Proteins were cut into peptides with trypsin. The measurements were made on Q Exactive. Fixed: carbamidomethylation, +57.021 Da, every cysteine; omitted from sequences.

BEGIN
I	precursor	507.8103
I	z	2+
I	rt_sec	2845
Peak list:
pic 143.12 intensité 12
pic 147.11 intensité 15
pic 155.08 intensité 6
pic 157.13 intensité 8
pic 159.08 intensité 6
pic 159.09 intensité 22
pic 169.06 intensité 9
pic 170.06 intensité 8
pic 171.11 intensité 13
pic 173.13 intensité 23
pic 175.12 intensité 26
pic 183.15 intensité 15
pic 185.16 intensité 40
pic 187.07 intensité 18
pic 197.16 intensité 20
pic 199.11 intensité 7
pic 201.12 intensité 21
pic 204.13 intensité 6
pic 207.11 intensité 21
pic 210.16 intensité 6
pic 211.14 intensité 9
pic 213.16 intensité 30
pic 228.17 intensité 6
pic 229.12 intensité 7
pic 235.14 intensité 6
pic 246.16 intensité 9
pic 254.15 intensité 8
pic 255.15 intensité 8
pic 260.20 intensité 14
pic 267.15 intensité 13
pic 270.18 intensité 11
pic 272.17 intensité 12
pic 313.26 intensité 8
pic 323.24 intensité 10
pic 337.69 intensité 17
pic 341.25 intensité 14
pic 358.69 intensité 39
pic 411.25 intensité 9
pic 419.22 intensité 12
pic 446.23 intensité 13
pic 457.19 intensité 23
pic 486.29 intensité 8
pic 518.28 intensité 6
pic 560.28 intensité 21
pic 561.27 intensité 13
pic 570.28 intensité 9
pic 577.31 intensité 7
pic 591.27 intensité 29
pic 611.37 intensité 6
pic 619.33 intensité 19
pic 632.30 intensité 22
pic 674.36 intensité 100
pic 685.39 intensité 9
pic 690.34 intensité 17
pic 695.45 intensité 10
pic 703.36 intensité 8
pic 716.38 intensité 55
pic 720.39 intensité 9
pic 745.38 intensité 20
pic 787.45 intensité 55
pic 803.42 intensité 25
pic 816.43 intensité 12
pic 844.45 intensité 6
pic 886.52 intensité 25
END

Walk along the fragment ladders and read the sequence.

Since the precursor at m/z 507.8103 has charge 2+, its neutral mass is 1013.606 Da.

The y-ion series, read from the C-terminus, with a start of 19.018 (water plus a proton):
y1 175.12: +156.10 = R
y2 246.16: +71.04 = A
y(n) 577.31: +331.15 = a stretch of undetermined residues
y(n) 674.36: +97.05 = P
y(n) 787.45: +113.09 = L/I
y(n) 886.52: +99.07 = V
Remainder from the last y ion to MH+: 128.09 = K

b-ion series, N-terminus onward, starting at 1.007 (a proton):
b2 228.17: +227.16 = possibly K + V
b3 341.25: +113.08 = L/I

From these steps alone: KVLP[331.15 Da]AR. L = Leu or Ile.

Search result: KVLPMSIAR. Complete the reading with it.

331.15 Da is MSI, whose residues add up to 331.157.
Total: 1013.606 Da calculated, 1013.606 Da from the precursor.

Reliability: 0.99
Annotation: y1 175.12 | b2-H2O 210.16 | b2-NH3 211.14 | b2 228.17 | y2 246.16 | a3 313.26 | b3-H2O 323.24 | y6++ 337.69 | b3 341.25 | y5-NH3 560.28 | y5 577.31 | y6 674.36 | y7 787.45 | y8 886.52